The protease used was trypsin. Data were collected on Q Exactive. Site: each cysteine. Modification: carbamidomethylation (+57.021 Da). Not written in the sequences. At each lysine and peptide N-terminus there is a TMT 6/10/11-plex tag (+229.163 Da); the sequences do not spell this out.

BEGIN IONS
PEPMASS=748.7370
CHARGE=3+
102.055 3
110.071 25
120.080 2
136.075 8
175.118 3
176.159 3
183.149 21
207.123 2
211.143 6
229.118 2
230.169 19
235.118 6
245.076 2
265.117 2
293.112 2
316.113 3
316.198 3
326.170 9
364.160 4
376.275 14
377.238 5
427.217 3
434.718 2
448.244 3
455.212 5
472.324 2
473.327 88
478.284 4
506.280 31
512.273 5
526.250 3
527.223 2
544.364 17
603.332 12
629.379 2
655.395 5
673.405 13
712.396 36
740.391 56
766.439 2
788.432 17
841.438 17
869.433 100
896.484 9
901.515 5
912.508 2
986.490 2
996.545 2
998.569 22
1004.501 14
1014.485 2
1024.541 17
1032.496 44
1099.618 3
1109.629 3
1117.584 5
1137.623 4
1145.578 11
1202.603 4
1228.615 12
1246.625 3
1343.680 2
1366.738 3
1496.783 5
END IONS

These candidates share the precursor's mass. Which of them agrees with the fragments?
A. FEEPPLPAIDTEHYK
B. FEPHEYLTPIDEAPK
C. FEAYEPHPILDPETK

Final answer: B, FEPHEYLTPIDEAPK. Matched b and y ions per candidate: 4 for A, 17 for B and 5 for C.

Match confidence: 99%
Explained peaks: immonium E (102.055); immonium H (110.071); immonium F (120.080); immonium Y (136.075); internal-PI-CO (183.149); internal-PH-CO (207.123); internal-PI (211.143); internal-ID (229.118); cleaved tag (230.169); internal-PH (235.118); internal-DE (245.076); internal-EY-CO (265.117); internal-EY (293.112); internal-DEA (316.113); internal-PID (326.170); internal-EPH (364.160); y1 (376.275); b1 (377.238); internal-TPID (427.217); internal-PIDE (455.212); y2 (473.327); a2 (478.284); b2 (506.280); internal-PIDEA (526.250); internal-PHEY (527.223); y3 (544.364); b3 (603.332); y4-H2O (655.395); y4 (673.405); a4 (712.396); b4 (740.391); y5 (788.432); a5 (841.438); b5 (869.433); y6 (901.515); y7 (998.569); a6 (1004.501); b6-H2O (1014.485); b6 (1032.496); y8 (1099.618); a7 (1117.584); b7 (1145.578); b8-H2O (1228.615); b8 (1246.625); b9 (1343.680)